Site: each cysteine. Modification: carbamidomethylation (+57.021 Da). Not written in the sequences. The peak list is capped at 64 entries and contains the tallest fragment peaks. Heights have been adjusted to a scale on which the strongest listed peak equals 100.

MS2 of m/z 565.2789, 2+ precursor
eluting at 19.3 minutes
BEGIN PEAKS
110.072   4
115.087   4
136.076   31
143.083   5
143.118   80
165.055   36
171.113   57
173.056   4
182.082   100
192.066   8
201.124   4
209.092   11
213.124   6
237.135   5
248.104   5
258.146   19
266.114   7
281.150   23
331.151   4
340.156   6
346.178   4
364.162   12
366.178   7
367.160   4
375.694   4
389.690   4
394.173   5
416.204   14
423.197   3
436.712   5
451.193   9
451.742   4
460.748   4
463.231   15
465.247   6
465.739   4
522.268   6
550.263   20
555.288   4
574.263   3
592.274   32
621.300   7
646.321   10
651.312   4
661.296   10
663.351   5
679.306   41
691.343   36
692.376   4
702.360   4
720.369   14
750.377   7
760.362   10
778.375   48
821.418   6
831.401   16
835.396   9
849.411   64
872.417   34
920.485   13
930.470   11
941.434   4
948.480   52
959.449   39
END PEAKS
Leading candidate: GLSPEHVEVY
Certainty: 0.99
Lower-ranked matches: none found
Chemical formula: C51H76N12O17; Calculated monoisotopic mass: 1128.5451 Da; Intensity explained: 72%; Bond coverage: 7 of 9; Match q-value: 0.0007; Taxon: Homo sapiens; Termini: one end was not made by the enzyme; Stretches of unproven order: G1-L2, P4-E5
Peak assignments: 110.072: H immonium, 136.076: Y immonium, 143.118: a2, 171.113: b2, 182.082: y1, 201.124: LS internal, 237.135: HV internal, 258.146: b3, 281.150: y2, 364.162: PEH internal, 366.178: EHV internal, 416.204: b8-H2O²⁺, 436.712: y7²⁺, 451.193: SPEH internal, 463.231: PEHV internal, 465.247: HVEV internal, 465.739: b9-H2O²⁺, 592.274: PEHVE internal, 621.300: b6, 646.321: y5, 691.343: PEHVEV internal, 692.376: a7, 702.360: b7-H2O, 720.369: b7, 821.418: a8, 831.401: b8-H2O, 849.411: b8, 872.417: y7, 920.485: a9, 930.470: b9-H2O, 941.434: y8-H2O, 948.480: b9, 959.449: y8

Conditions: Taxon: Homo sapiens. The sample: material: sperm; extract: acid-extracted protamines, gel bands of protamine 1 and 2. The protease used was chymotrypsin. Tandem mass spectra were obtained on Orbitrap Fusion Lumos.